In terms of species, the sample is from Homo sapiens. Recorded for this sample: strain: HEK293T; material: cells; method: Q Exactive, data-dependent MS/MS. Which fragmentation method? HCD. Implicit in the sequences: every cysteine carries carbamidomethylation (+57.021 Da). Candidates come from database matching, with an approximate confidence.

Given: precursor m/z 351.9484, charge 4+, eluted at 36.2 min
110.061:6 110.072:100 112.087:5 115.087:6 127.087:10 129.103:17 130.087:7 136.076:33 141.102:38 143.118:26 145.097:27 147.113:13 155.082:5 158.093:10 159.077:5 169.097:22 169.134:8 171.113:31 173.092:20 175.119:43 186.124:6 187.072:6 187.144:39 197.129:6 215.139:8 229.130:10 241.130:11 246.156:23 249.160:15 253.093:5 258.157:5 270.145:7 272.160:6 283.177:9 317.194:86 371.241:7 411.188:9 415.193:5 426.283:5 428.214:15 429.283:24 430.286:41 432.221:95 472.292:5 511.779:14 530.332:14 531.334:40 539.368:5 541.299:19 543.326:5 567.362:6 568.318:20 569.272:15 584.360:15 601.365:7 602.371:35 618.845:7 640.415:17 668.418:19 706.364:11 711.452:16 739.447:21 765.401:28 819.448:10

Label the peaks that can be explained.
{"y1": 175.119, "y2": 246.156, "y3": 317.194, "y4": 432.221, "y7": 765.401, "y9++": 511.779, "y10++": 568.318, "y11++": 618.845, "b2": 169.097, "b3": 270.145, "y1-NH3": 158.093, "y2-NH3": 229.130, "y4-NH3": 415.193, "a2": 141.102, "AT-CO internal": 145.097, "AT-H2O internal": 155.082, "DA-CO internal": 159.077, "PV-CO internal": 169.134, "AT internal": 173.092, "DA internal": 187.072, "TL-CO internal": 187.144, "PV internal": 197.129, "TL internal": 215.139, "HD internal": 253.093, "TR internal": 258.157, "LTR internal": 371.241, "TLTR internal": 472.292, "immonium H": 110.072, "immonium R-NH3": 112.087}

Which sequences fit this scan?
PATLTRPVHDAAR
Estimated confidence: confident, 99%

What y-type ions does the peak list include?
y1, y2, y3, y4, y7, y9, y10 and y11.